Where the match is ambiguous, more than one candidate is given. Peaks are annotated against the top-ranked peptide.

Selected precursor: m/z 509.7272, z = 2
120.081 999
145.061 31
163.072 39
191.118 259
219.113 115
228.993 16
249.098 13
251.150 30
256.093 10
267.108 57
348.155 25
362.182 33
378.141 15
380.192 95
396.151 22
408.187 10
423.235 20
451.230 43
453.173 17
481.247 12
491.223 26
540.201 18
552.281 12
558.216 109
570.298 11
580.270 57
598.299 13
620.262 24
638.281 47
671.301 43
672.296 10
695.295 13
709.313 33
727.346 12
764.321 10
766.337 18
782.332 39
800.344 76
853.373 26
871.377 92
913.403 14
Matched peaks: 163.072 -> y2; 558.216 -> y5; 671.301 -> y6; 800.344 -> y7; 871.377 -> y8; 219.113 -> b2; 348.155 -> b3; 598.299 -> b5; 727.346 -> b6; 913.403 -> b8; 145.061 -> y2-H2O; 540.201 -> y5-H2O; 782.332 -> y7-H2O; 853.373 -> y8-H2O; 191.118 -> a2; 249.098 -> int(HE-H2O); 251.150 -> int(IH); 267.108 -> int(HE); 362.182 -> int(EIH-H2O); 378.141 -> int(HEE-H2O); 380.192 -> int(EIH); 396.151 -> int(HEE); 451.230 -> int(AEIH); 453.173 -> int(HEEG); 120.081 -> F immonium
Hits:
1. FAEIHEEGS (99%)
Molecular formula: C44H63N11O17 | Bond coverage: 8 of 8 | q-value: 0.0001 | Precursor neutral mass: 1017.440 Da | Order not fixed by the main ion series: none

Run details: Conditions of this sample: organism: Metallosphaera javensis; material: whole cells; treatment: none (host monoculture). The digesting enzyme was trypsin. The mass spectrometer used was Orbitrap Exploris 480, with HCD as the fragmentation method.